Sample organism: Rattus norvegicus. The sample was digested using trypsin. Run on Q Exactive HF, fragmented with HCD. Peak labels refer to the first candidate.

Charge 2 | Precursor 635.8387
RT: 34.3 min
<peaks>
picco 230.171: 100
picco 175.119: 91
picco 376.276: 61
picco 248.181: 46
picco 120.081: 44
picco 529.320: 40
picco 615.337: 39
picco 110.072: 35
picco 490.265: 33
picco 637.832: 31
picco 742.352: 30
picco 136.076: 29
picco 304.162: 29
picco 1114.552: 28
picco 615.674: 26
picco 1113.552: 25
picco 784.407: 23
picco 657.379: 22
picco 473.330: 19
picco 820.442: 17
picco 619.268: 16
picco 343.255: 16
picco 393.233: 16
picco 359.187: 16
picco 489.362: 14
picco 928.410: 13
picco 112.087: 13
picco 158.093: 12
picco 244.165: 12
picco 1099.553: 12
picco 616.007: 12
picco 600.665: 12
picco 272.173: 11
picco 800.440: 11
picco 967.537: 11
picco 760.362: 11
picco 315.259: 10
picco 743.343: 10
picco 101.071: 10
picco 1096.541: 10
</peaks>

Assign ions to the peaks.
- 175.119: y1 +R
- 304.162: y2 +E
- 742.352: y5 +QYF
- 928.410: y7 +AD
- 343.255: b1 +[TMT6plex]-L
- 529.320: b3 +AD
- 657.379: b4 +Q
- 820.442: b5 +Y
- 158.093: y1-NH3
- 315.259: a1
- 101.071: immonium Q
- 112.087: immonium R-NH3
- 120.081: immonium F
- 136.076: immonium Y
- 230.171: tag ion

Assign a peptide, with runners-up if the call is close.
1) [TMT6plex]-LADQYFER	99%

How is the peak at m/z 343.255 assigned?
m/z 343.255 is due to b1, that is, the first residue (L), charge 1+.

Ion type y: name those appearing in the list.
y1, y2, y5 and y7.